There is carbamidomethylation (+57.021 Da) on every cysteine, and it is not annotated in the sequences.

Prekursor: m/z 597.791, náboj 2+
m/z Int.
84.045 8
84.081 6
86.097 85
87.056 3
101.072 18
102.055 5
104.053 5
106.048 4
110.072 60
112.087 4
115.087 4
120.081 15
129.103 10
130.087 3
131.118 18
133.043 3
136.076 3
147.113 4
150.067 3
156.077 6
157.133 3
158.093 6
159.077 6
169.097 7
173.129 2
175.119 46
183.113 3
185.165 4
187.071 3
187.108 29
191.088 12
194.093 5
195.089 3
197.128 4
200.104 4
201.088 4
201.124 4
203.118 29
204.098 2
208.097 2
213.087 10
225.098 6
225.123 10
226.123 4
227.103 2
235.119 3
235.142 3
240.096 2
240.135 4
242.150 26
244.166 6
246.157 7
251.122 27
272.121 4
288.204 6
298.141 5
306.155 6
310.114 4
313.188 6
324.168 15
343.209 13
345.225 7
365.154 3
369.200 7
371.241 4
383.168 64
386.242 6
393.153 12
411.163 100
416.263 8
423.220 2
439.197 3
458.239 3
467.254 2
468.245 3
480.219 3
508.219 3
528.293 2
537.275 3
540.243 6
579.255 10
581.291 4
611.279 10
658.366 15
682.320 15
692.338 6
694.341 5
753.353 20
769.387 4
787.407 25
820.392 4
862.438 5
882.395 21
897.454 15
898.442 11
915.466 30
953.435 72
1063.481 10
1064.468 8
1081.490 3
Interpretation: IQAEAAASYDR (confidence 0.99)
Modified residues: none | Chemical formula: C50H79N15O19 | Calculated mass: 1193.5677 Da | Protein match: SPFH domain / Band 7 family protein (SRIMR7_17905, A0ABY3Z2F7) | Order not fixed by the main ion series: S8-D10
Peaks accounted for:
m/z 175.119: y1
m/z 540.243: y4
m/z 611.279: y5
m/z 682.320: y6
m/z 753.353: y7
m/z 882.395: y8
m/z 953.435: y9
m/z 1081.490: y10
m/z 242.150: b2
m/z 313.188: b3
m/z 158.093: y1-NH3
m/z 1063.481: y10-H2O
m/z 1064.468: y10-NH3
m/z 225.123: b2-NH3
m/z 84.045: immonium E-H2O
m/z 86.097: immonium L/I
m/z 101.072: immonium Q
m/z 102.055: immonium E
m/z 112.087: immonium R-NH3
m/z 136.076: immonium Y

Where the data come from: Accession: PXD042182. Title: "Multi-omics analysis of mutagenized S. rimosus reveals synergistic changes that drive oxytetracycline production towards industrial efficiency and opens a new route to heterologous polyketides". The sample under study is from Streptomyces rimosus subsp. rimosus. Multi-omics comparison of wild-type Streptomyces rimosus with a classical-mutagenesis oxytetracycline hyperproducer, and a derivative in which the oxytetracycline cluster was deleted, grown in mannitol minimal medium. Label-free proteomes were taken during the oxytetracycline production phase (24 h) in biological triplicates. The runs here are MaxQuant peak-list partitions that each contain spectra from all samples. Sample conditions: material: cells. Proteolysis: trypsin. Data acquired on Q Exactive HF. Multiply charged fragments may be listed at their singly charged m/z, since the data were charge-deconvoluted.